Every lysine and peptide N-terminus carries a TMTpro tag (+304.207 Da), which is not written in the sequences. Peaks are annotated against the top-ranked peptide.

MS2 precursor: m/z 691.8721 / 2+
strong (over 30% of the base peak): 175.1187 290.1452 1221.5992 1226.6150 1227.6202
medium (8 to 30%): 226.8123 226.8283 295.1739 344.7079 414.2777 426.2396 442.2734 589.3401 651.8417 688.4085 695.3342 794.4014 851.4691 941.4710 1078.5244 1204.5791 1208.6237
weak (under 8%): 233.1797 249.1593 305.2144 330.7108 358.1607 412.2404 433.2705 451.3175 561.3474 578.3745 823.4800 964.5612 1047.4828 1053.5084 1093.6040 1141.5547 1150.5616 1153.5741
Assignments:
- y1, 175.1187
- y2, 290.1452
- b1, 442.2734
- y7, 941.4710
- b2, 589.3401
- b3, 688.4085
- y6, 794.4014
- b4, 851.4691
- a1, 414.2777
- b4++, 426.2396
- y5, 695.3342
- b7, 1208.6237
- tag ion, 305.2144
- b5, 964.5612
- b6, 1093.6040
- a2, 561.3474
- a4, 823.4800
- internal LED, 358.1607
Putative peptide: HFVYLEDR
Confidence: 99%
Chemical formula: C58[13C]7H96N14[15N]2O17; Calculated monoisotopic mass: 1381.7315 Da; Share of listed intensity explained: 40%; Bonds covered: 7 of 7; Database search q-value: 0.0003; Measured neutral mass: 1381.730 Da; Residues whose order the peaks leave open: none

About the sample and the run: This one is from Bdellovibrio bacteriovorus HD100. Experimental condition: strain: HD100 and K-12 MG1655; material: cell pellet; genotype: wild type; medium: Ca/HEPES buffer. The peptides come from proteins digested with trypsin. Acquisition was done on Orbitrap Fusion Lumos.